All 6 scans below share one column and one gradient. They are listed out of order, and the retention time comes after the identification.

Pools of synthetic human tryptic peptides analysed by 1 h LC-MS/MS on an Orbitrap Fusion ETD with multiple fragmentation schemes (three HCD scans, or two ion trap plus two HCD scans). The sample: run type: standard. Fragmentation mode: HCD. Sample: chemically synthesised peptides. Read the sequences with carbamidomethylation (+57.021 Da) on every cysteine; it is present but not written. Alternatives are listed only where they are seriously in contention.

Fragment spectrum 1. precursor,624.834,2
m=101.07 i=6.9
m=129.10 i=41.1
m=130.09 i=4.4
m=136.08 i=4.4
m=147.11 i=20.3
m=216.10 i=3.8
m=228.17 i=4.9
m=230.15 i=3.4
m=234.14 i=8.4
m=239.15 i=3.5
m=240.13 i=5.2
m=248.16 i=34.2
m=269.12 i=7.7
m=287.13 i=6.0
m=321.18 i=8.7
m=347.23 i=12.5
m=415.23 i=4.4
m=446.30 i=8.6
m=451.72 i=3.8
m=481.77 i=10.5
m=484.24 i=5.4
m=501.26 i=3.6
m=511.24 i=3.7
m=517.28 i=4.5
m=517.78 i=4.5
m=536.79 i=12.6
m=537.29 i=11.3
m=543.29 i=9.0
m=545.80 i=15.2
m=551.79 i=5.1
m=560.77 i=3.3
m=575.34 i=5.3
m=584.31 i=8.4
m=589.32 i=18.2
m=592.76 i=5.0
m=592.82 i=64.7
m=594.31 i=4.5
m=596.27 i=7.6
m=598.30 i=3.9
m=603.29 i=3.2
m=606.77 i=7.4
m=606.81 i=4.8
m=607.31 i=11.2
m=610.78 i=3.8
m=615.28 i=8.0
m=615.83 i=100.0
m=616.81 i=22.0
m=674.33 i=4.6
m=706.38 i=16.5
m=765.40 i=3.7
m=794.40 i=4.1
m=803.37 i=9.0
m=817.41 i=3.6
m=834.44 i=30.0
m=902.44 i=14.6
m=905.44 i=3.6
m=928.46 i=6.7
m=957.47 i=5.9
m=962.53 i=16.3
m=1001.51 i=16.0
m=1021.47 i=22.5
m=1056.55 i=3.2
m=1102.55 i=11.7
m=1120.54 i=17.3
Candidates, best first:
- ASQKQMEVVTK, probability 99%
Assignments:
m=101.07 i=6.9 (imm Q)
m=129.10 i=41.1 (y1-H2O)
m=130.09 i=4.4 (y1-NH3)
m=136.08 i=4.4 (?)
m=147.11 i=20.3 (y1)
m=216.10 i=3.8 (int SQ)
m=228.17 i=4.9 (?)
m=230.15 i=3.4 (y2-H2O)
m=234.14 i=8.4 (?)
m=239.15 i=3.5 (?)
m=240.13 i=5.2 (?)
m=248.16 i=34.2 (y2)
m=269.12 i=7.7 (b3-H2O)
m=287.13 i=6.0 (b3)
m=321.18 i=8.7 (?)
m=347.23 i=12.5 (y3)
m=415.23 i=4.4 (b4)
m=446.30 i=8.6 (y4)
m=451.72 i=3.8 (b8^2+)
m=481.77 i=10.5 (y8^2+)
m=484.24 i=5.4 (?)
m=501.26 i=3.6 (b9^2+)
m=511.24 i=3.7 (?)
m=517.28 i=4.5 (?)
m=517.78 i=4.5 (?)
m=536.79 i=12.6 (y9-H2O^2+)
m=537.29 i=11.3 (y9-NH3^2+)
m=543.29 i=9.0 (b5)
m=545.80 i=15.2 (y9^2+)
m=551.79 i=5.1 (b10^2+)
m=560.77 i=3.3 (?)
m=575.34 i=5.3 (y5)
m=584.31 i=8.4 (?)
m=589.32 i=18.2 (y10^2+)
m=592.76 i=5.0 (?)
m=592.82 i=64.7 (?)
m=594.31 i=4.5 (?)
m=596.27 i=7.6 (?)
m=598.30 i=3.9 (?)
m=603.29 i=3.2 (?)
m=606.77 i=7.4 (?)
m=606.81 i=4.8 (?)
m=607.31 i=11.2 (?)
m=610.78 i=3.8 (?)
m=615.28 i=8.0 (?)
m=615.83 i=100.0 (p-H2O^2+)
m=616.81 i=22.0 (?)
m=674.33 i=4.6 (b6)
m=706.38 i=16.5 (y6)
m=765.40 i=3.7 (?)
m=794.40 i=4.1 (?)
m=803.37 i=9.0 (b7)
m=817.41 i=3.6 (y7-NH3)
m=834.44 i=30.0 (y7)
m=902.44 i=14.6 (b8)
m=905.44 i=3.6 (?)
m=928.46 i=6.7 (?)
m=957.47 i=5.9 (?)
m=962.53 i=16.3 (y8)
m=1001.51 i=16.0 (b9)
m=1021.47 i=22.5 (?)
m=1056.55 i=3.2 (?)
m=1102.55 i=11.7 (b10)
m=1120.54 i=17.3 (?)
tR = 16.3 min

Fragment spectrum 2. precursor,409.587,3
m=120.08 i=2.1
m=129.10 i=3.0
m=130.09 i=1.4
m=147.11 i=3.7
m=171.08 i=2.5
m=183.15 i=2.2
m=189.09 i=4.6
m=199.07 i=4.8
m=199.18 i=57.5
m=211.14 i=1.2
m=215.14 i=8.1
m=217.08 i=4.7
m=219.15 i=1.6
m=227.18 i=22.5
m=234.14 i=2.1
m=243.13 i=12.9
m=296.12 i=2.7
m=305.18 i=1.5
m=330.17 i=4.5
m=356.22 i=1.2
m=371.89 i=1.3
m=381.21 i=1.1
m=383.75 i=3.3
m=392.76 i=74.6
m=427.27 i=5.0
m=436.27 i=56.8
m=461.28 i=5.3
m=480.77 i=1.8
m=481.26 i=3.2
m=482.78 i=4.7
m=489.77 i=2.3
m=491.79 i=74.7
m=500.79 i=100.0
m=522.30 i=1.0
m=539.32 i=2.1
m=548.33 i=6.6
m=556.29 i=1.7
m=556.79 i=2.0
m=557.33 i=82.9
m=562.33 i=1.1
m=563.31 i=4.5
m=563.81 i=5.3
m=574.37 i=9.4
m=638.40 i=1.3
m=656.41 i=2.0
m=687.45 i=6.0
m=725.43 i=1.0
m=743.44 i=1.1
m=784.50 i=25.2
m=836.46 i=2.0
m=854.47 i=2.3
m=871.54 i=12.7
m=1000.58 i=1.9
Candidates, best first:
- ILESPLLRASK, probability 99%
Assignments:
m=120.08 i=2.1 (?)
m=129.10 i=3.0 (y1-H2O)
m=130.09 i=1.4 (y1-NH3)
m=147.11 i=3.7 (y1)
m=171.08 i=2.5 (?)
m=183.15 i=2.2 (int PL-CO)
m=189.09 i=4.6 (int ES-CO)
m=199.07 i=4.8 (int ES-H2O)
m=199.18 i=57.5 (a2)
m=211.14 i=1.2 (int PL)
m=215.14 i=8.1 (int LE-CO)
m=217.08 i=4.7 (int ES)
m=219.15 i=1.6 (?)
m=227.18 i=22.5 (b2)
m=234.14 i=2.1 (y2)
m=243.13 i=12.9 (int LE)
m=296.12 i=2.7 (?)
m=305.18 i=1.5 (y3)
m=330.17 i=4.5 (int LES)
m=356.22 i=1.2 (b3)
m=371.89 i=1.3 (y10^3+)
m=381.21 i=1.1 (?)
m=383.75 i=3.3 (y7-H2O^2+)
m=392.76 i=74.6 (y7^2+)
m=427.27 i=5.0 (y8-H2O^2+)
m=436.27 i=56.8 (y8^2+)
m=461.28 i=5.3 (y4)
m=480.77 i=1.8 (?)
m=481.26 i=3.2 (?)
m=482.78 i=4.7 (?)
m=489.77 i=2.3 (?)
m=491.79 i=74.7 (y9-H2O^2+)
m=500.79 i=100.0 (y9^2+)
m=522.30 i=1.0 (?)
m=539.32 i=2.1 (?)
m=548.33 i=6.6 (y10-H2O^2+)
m=556.29 i=1.7 (?)
m=556.79 i=2.0 (?)
m=557.33 i=82.9 (y10^2+)
m=562.33 i=1.1 (?)
m=563.31 i=4.5 (?)
m=563.81 i=5.3 (?)
m=574.37 i=9.4 (y5)
m=638.40 i=1.3 (int PLLRAS)
m=656.41 i=2.0 (?)
m=687.45 i=6.0 (y6)
m=725.43 i=1.0 (?)
m=743.44 i=1.1 (?)
m=784.50 i=25.2 (y7)
m=836.46 i=2.0 (?)
m=854.47 i=2.3 (?)
m=871.54 i=12.7 (y8)
m=1000.58 i=1.9 (y9)
tR = 33.2 min

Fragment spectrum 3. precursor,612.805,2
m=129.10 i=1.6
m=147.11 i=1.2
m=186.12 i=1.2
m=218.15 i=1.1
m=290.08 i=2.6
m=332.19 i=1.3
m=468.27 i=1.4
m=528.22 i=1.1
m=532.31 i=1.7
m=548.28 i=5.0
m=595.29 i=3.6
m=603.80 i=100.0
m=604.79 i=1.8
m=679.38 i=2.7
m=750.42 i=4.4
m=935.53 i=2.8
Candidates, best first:
- ECGKAFSINAK, probability 99%
Assignments:
m=129.10 i=1.6 (y1-H2O)
m=147.11 i=1.2 (y1)
m=186.12 i=1.2 (int GK)
m=218.15 i=1.1 (y2)
m=290.08 i=2.6 (b2)
m=332.19 i=1.3 (y3)
m=468.27 i=1.4 (y9^2+)
m=528.22 i=1.1 (b5-H2O)
m=532.31 i=1.7 (y5)
m=548.28 i=5.0 (y10^2+)
m=595.29 i=3.6 (?)
m=603.80 i=100.0 (p-H2O^2+)
m=604.79 i=1.8 (?)
m=679.38 i=2.7 (y6)
m=750.42 i=4.4 (y7)
m=935.53 i=2.8 (y9)
tR = 22.0 min

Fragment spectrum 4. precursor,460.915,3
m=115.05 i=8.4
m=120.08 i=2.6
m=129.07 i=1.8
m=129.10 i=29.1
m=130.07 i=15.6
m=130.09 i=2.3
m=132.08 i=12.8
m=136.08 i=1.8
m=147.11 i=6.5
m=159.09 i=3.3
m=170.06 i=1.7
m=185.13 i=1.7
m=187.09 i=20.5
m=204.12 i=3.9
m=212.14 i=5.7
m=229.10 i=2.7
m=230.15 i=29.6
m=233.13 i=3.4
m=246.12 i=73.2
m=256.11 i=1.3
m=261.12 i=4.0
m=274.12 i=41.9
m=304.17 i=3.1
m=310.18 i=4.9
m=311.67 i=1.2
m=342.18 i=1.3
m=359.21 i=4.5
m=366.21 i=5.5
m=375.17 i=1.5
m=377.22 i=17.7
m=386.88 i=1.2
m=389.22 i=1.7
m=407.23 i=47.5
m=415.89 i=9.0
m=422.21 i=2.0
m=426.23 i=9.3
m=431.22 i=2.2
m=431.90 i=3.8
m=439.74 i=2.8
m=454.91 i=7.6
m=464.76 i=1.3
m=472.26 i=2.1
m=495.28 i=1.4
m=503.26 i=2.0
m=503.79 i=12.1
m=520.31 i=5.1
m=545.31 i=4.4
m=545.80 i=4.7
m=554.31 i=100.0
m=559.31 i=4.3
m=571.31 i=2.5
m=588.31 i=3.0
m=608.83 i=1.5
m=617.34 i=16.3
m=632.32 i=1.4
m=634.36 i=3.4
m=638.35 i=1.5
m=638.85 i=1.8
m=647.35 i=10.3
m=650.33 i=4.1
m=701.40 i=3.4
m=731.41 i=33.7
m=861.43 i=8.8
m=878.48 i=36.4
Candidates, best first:
- SWTKFPNIPYK, probability 99%
Assignments:
m=115.05 i=8.4 (?)
m=120.08 i=2.6 (imm F)
m=129.07 i=1.8 (?)
m=129.10 i=29.1 (y1-H2O)
m=130.07 i=15.6 (?)
m=130.09 i=2.3 (y1-NH3)
m=132.08 i=12.8 (?)
m=136.08 i=1.8 (imm Y)
m=147.11 i=6.5 (y1)
m=159.09 i=3.3 (imm W)
m=170.06 i=1.7 (?)
m=185.13 i=1.7 (?)
m=187.09 i=20.5 (?)
m=204.12 i=3.9 (y3^2+)
m=212.14 i=5.7 (int TK-H2O)
m=229.10 i=2.7 (?)
m=230.15 i=29.6 (int TK)
m=233.13 i=3.4 (int PY-CO)
m=246.12 i=73.2 (a2)
m=256.11 i=1.3 (b2-H2O)
m=261.12 i=4.0 (int PY)
m=274.12 i=41.9 (b2)
m=304.17 i=3.1 (?)
m=310.18 i=4.9 (y2)
m=311.67 i=1.2 (?)
m=342.18 i=1.3 (?)
m=359.21 i=4.5 (int TKF-H2O)
m=366.21 i=5.5 (y6^2+)
m=375.17 i=1.5 (b3)
m=377.22 i=17.7 (int TKF)
m=386.88 i=1.2 (?)
m=389.22 i=1.7 (y3-H2O)
m=407.23 i=47.5 (y3)
m=415.89 i=9.0 (?)
m=422.21 i=2.0 (b7-H2O^2+)
m=426.23 i=9.3 (?)
m=431.22 i=2.2 (b7^2+)
m=431.90 i=3.8 (y10^3+)
m=439.74 i=2.8 (y7^2+)
m=454.91 i=7.6 (p-H2O^3+)
m=464.76 i=1.3 (?)
m=472.26 i=2.1 (int FPNI)
m=495.28 i=1.4 (y8-NH3^2+)
m=503.26 i=2.0 (b4)
m=503.79 i=12.1 (y8^2+)
m=520.31 i=5.1 (y4)
m=545.31 i=4.4 (y9-H2O^2+)
m=545.80 i=4.7 (y9-NH3^2+)
m=554.31 i=100.0 (y9^2+)
m=559.31 i=4.3 (?)
m=571.31 i=2.5 (?)
m=588.31 i=3.0 (?)
m=608.83 i=1.5 (?)
m=617.34 i=16.3 (y5-NH3)
m=632.32 i=1.4 (b5-H2O)
m=634.36 i=3.4 (y5)
m=638.35 i=1.5 (y10-H2O^2+)
m=638.85 i=1.8 (y10-NH3^2+)
m=647.35 i=10.3 (y10^2+)
m=650.33 i=4.1 (b5)
m=701.40 i=3.4 (?)
m=731.41 i=33.7 (y6)
m=861.43 i=8.8 (b7)
m=878.48 i=36.4 (y7)
tR = 37.5 min

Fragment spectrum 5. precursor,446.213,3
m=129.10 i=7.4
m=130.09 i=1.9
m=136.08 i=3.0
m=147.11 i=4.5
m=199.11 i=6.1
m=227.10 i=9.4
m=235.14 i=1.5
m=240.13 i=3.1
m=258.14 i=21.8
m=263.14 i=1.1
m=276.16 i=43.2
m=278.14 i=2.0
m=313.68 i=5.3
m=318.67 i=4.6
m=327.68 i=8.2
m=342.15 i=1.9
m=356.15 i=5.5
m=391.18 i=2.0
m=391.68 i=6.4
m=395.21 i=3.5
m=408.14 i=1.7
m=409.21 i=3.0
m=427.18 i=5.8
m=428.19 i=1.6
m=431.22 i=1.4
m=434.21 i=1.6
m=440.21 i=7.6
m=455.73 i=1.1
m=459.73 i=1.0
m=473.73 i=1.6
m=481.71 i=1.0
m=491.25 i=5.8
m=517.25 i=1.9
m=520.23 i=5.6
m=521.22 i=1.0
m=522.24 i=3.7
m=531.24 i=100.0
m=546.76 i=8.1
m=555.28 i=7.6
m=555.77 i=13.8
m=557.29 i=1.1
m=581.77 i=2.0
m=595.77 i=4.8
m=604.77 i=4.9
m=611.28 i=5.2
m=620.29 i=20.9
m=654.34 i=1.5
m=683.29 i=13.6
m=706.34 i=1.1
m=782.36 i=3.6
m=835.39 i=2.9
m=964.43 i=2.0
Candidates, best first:
- PEEAKVYEDEK, probability 99%
Assignments:
m=129.10 i=7.4 (y1-H2O)
m=130.09 i=1.9 (y1-NH3)
m=136.08 i=3.0 (imm Y)
m=147.11 i=4.5 (y1)
m=199.11 i=6.1 (a2)
m=227.10 i=9.4 (b2)
m=235.14 i=1.5 (int VY-CO)
m=240.13 i=3.1 (?)
m=258.14 i=21.8 (y2-H2O)
m=263.14 i=1.1 (int VY)
m=276.16 i=43.2 (y2)
m=278.14 i=2.0 (b5^2+)
m=313.68 i=5.3 (?)
m=318.67 i=4.6 (b6-H2O^2+)
m=327.68 i=8.2 (b6^2+)
m=342.15 i=1.9 (y5^2+)
m=356.15 i=5.5 (b3)
m=391.18 i=2.0 (y3)
m=391.68 i=6.4 (y6^2+)
m=395.21 i=3.5 (?)
m=408.14 i=1.7 (int YED)
m=409.21 i=3.0 (b7^2+)
m=427.18 i=5.8 (b4)
m=428.19 i=1.6 (?)
m=431.22 i=1.4 (?)
m=434.21 i=1.6 (?)
m=440.21 i=7.6 (p-H2O^3+)
m=455.73 i=1.1 (y7^2+)
m=459.73 i=1.0 (?)
m=473.73 i=1.6 (b8^2+)
m=481.71 i=1.0 (?)
m=491.25 i=5.8 (y8^2+)
m=517.25 i=1.9 (?)
m=520.23 i=5.6 (y4)
m=521.22 i=1.0 (?)
m=522.24 i=3.7 (b9-H2O^2+)
m=531.24 i=100.0 (b9^2+)
m=546.76 i=8.1 (y9-H2O^2+)
m=555.28 i=7.6 (b5)
m=555.77 i=13.8 (y9^2+)
m=557.29 i=1.1 (?)
m=581.77 i=2.0 (?)
m=595.77 i=4.8 (b10^2+)
m=604.77 i=4.9 (?)
m=611.28 i=5.2 (y10-H2O^2+)
m=620.29 i=20.9 (y10^2+)
m=654.34 i=1.5 (b6)
m=683.29 i=13.6 (y5)
m=706.34 i=1.1 (?)
m=782.36 i=3.6 (y6)
m=835.39 i=2.9 (?)
m=964.43 i=2.0 (?)
tR = 16.1 min

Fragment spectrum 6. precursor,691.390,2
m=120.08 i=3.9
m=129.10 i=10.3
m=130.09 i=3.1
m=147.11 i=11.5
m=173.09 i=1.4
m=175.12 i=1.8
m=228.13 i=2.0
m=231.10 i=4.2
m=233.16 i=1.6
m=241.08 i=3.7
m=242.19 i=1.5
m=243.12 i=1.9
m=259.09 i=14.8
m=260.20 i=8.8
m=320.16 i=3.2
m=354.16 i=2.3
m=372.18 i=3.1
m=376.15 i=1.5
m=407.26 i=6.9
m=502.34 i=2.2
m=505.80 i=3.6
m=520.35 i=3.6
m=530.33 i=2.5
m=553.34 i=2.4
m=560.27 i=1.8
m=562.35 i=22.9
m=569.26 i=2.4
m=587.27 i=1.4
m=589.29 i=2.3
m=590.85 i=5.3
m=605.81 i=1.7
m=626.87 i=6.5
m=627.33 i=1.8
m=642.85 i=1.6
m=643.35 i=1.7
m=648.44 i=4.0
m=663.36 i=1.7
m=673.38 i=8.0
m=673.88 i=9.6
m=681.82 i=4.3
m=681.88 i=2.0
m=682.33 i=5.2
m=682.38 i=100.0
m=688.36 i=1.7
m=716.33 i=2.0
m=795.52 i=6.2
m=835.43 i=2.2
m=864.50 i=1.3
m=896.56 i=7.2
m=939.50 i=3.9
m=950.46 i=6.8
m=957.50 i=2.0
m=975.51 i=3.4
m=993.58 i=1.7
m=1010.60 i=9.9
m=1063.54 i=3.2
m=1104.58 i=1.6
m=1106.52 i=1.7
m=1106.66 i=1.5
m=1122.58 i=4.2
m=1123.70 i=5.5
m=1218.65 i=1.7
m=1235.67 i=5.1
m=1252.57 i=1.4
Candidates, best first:
- EELNTFKLFLK, probability 99%
Assignments:
m=120.08 i=3.9 (imm F)
m=129.10 i=10.3 (y1-H2O)
m=130.09 i=3.1 (y1-NH3)
m=147.11 i=11.5 (y1)
m=173.09 i=1.4 (?)
m=175.12 i=1.8 (?)
m=228.13 i=2.0 (int LN)
m=231.10 i=4.2 (a2)
m=233.16 i=1.6 (?)
m=241.08 i=3.7 (b2-H2O)
m=242.19 i=1.5 (y2-H2O)
m=243.12 i=1.9 (?)
m=259.09 i=14.8 (b2)
m=260.20 i=8.8 (y2)
m=320.16 i=3.2 (?)
m=354.16 i=2.3 (b3-H2O)
m=372.18 i=3.1 (b3)
m=376.15 i=1.5 (?)
m=407.26 i=6.9 (y3)
m=502.34 i=2.2 (y4-H2O)
m=505.80 i=3.6 (y8^2+)
m=520.35 i=3.6 (y4)
m=530.33 i=2.5 (?)
m=553.34 i=2.4 (y9-H2O^2+)
m=560.27 i=1.8 (?)
m=562.35 i=22.9 (y9^2+)
m=569.26 i=2.4 (b5-H2O)
m=587.27 i=1.4 (b5)
m=589.29 i=2.3 (?)
m=590.85 i=5.3 (?)
m=605.81 i=1.7 (?)
m=626.87 i=6.5 (y10^2+)
m=627.33 i=1.8 (?)
m=642.85 i=1.6 (?)
m=643.35 i=1.7 (?)
m=648.44 i=4.0 (y5)
m=663.36 i=1.7 (?)
m=673.38 i=8.0 (?)
m=673.88 i=9.6 (?)
m=681.82 i=4.3 (?)
m=681.88 i=2.0 (?)
m=682.33 i=5.2 (?)
m=682.38 i=100.0 (p-H2O^2+)
m=688.36 i=1.7 (?)
m=716.33 i=2.0 (b6-H2O)
m=795.52 i=6.2 (y6)
m=835.43 i=2.2 (?)
m=864.50 i=1.3 (?)
m=896.56 i=7.2 (y7)
m=939.50 i=3.9 (?)
m=950.46 i=6.8 (?)
m=957.50 i=2.0 (b8-H2O)
m=975.51 i=3.4 (b8)
m=993.58 i=1.7 (y8-NH3)
m=1010.60 i=9.9 (y8)
m=1063.54 i=3.2 (?)
m=1104.58 i=1.6 (b9-H2O)
m=1106.52 i=1.7 (?)
m=1106.66 i=1.5 (y9-NH3)
m=1122.58 i=4.2 (b9)
m=1123.70 i=5.5 (y9)
m=1218.65 i=1.7 (?)
m=1235.67 i=5.1 (b10)
m=1252.57 i=1.4 (?)
tR = 46.1 min